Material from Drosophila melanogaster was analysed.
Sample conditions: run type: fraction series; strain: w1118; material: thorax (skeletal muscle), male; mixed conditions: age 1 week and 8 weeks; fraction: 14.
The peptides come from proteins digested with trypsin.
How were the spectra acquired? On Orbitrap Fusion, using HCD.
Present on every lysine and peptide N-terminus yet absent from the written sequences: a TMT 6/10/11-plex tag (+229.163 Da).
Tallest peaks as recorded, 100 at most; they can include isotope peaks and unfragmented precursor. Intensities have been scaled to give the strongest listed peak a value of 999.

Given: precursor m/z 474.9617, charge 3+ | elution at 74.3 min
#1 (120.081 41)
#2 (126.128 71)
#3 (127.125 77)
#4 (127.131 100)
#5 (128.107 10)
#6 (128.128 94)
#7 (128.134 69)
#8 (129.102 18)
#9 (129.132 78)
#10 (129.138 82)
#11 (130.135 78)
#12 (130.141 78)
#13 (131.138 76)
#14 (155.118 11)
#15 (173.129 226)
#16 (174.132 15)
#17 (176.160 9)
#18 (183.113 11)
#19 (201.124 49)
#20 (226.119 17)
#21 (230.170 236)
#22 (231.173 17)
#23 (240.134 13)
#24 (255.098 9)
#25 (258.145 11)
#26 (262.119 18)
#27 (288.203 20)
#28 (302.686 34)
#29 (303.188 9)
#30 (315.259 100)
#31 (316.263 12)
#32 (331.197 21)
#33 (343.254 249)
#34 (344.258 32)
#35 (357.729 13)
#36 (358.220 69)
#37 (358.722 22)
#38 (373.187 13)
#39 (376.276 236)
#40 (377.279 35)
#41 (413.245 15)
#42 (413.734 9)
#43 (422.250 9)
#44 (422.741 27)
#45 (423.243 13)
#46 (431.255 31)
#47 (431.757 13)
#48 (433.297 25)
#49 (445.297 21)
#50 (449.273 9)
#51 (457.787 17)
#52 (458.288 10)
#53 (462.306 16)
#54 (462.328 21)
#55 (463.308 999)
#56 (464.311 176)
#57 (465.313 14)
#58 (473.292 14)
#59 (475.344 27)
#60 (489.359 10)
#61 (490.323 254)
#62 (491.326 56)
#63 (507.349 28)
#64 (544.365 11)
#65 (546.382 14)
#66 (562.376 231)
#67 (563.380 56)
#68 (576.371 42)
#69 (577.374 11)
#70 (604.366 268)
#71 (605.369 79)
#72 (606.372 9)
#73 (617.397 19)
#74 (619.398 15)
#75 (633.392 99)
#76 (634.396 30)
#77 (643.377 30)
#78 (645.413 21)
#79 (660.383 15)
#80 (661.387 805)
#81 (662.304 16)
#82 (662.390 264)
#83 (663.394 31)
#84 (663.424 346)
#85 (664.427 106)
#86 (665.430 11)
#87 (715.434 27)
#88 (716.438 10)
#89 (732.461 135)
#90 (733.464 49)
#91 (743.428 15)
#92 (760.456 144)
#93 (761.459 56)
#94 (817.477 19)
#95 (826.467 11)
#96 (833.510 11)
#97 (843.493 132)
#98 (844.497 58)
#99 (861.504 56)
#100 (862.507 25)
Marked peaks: 376.276: y1 +K, 463.308: y2 +S, 562.376: y3 +V, 663.424: y4 +T, 343.254: b1 +I, 490.323: b2 +F, 604.366: b3 +N, 661.387: b4 +G, 760.456: b5 +V, 861.504: b6 +T, 445.297: y2-H2O, 544.365: y3-H2O, 645.413: y4-H2O, 643.377: b4-H2O, 743.428: b5-NH3, 843.493: b6-H2O, 315.259: a1, 462.328: a2, 576.371: a3, 633.392: a4, 732.461: a5, 833.510: a6, 173.129: internal VT-CO, 183.113: internal VT-H2O, 201.124: internal VT, 240.134: internal GVT-H2O, 258.145: internal GVT, 262.119: internal FN, 120.081: imm F, 230.170: intact tag, 126.128: tag reporter, 127.125: tag reporter, 127.131: tag reporter, 128.128: tag reporter, 128.134: tag reporter, 129.132: tag reporter, 129.138: tag reporter, 130.135: tag reporter, 130.141: tag reporter, 131.138: tag reporter, 174.132: internal VT-CO 13C, 231.173: intact tag 13C, 316.263: a1 13C, 344.258: b1 13C, 377.279: y1 13C, 464.311: y2 13C, 465.313: y2 13C2, 491.326: b2 13C, 563.380: y3 13C, 577.374: a3 13C, 605.369: b3 13C, 606.372: b3 13C2, 634.396: a4 13C, 662.390: b4 13C, 663.394: b4 13C2, 664.427: y4 13C, 665.430: y4 13C2, 733.464: a5 13C, 761.459: b5 13C, 844.497: b6-H2O 13C, 862.507: b6 13C
Interpretation: IFNGVTVSK
Estimated confidence: 99%
Theoretical neutral mass: 1421.8648 Da
Error: -1.1 ppm
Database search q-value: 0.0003
Protein match: Adipocyte plasma membrane-associated protein Hemomucin (Hmu, Q9VB46)
Organism: Drosophila melanogaster
Residues whose order the peaks leave open: none